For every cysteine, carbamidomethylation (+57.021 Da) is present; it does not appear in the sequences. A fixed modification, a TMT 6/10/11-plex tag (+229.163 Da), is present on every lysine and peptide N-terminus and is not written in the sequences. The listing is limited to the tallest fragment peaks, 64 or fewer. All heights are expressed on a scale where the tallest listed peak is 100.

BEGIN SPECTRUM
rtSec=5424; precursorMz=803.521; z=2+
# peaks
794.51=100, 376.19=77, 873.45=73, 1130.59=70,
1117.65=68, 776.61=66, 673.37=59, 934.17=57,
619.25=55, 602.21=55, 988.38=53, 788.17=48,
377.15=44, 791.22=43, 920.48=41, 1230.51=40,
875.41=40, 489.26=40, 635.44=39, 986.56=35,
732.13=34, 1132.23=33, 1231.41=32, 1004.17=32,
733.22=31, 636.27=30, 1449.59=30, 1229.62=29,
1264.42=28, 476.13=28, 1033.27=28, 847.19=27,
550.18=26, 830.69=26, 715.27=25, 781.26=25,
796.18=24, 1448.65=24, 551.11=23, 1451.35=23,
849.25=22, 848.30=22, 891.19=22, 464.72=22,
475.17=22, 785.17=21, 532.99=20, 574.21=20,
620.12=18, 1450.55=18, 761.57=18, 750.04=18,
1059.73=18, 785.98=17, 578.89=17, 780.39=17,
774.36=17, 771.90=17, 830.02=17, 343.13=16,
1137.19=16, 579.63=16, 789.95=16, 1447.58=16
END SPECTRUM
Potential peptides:
1. FVGSLGTIIIK (secure, 99%)
Modified residues: only the fixed ones
Chemical formula: C71[13C]8H134N14[15N]2O18
Bond coverage: 8 of 10
Protein's organism: Mus musculus
Neutral mass: 1605.027 Da
Fragment matches:
  376.19 y1
  476.13 b2
  489.26 y2
  532.99 b3
  602.21 y3 or b4-H2O
  715.27 y4 or b5-H2O
  794.51 p-H2O 2+
  873.45 y6
  891.19 b7
  986.56 y7
  1117.65 b9
  1130.59 y9
  1229.62 y10
  1230.51 b10
  1231.41 b10 isotope

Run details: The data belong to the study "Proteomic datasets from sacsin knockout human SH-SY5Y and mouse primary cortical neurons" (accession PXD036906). Organism: Mus musculus. Protein cleavage by trypsin. Fragmentation was done with CID. The fragment scans are low resolution (about ±0.5 m/z).